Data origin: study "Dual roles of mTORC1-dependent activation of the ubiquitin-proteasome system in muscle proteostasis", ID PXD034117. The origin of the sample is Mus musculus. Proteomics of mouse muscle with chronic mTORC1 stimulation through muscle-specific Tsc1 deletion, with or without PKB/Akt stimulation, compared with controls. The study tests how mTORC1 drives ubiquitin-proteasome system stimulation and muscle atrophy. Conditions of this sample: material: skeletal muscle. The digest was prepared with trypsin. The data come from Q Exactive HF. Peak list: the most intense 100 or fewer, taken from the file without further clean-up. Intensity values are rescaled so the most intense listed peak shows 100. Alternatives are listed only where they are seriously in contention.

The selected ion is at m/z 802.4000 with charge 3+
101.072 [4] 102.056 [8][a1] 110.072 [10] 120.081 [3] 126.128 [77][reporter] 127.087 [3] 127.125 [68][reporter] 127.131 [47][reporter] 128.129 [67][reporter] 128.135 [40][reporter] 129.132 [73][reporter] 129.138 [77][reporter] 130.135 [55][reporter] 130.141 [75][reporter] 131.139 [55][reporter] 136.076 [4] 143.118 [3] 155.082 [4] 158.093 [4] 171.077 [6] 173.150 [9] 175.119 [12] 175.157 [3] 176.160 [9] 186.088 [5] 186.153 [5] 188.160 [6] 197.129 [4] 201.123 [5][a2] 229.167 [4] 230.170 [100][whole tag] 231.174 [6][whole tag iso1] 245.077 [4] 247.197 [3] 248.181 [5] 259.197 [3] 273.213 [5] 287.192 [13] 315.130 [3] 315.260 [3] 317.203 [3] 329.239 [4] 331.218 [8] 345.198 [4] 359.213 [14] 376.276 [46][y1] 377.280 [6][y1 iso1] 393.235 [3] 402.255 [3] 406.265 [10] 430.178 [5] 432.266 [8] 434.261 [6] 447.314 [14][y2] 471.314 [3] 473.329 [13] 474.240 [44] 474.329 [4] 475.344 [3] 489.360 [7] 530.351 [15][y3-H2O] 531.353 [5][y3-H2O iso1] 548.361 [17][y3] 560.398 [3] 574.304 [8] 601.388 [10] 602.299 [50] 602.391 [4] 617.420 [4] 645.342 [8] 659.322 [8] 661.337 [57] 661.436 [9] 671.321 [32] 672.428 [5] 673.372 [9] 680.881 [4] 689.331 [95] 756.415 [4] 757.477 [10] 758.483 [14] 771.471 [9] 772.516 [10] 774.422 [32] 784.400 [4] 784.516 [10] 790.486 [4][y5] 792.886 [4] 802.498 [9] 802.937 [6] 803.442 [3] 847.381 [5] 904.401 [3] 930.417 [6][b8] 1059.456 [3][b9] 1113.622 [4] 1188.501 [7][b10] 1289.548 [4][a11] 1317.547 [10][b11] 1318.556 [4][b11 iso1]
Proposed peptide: EVTERAEDEEEINAELTAK(tmt)
Confidence: 90%
Modifications: a TMT 6/10/11-plex tag on K19
Error: -1.1 ppm
Matched intensity: 56%
Cleavages seen: 8 of 18
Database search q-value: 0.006
Precursor neutral mass: 2404.178 Da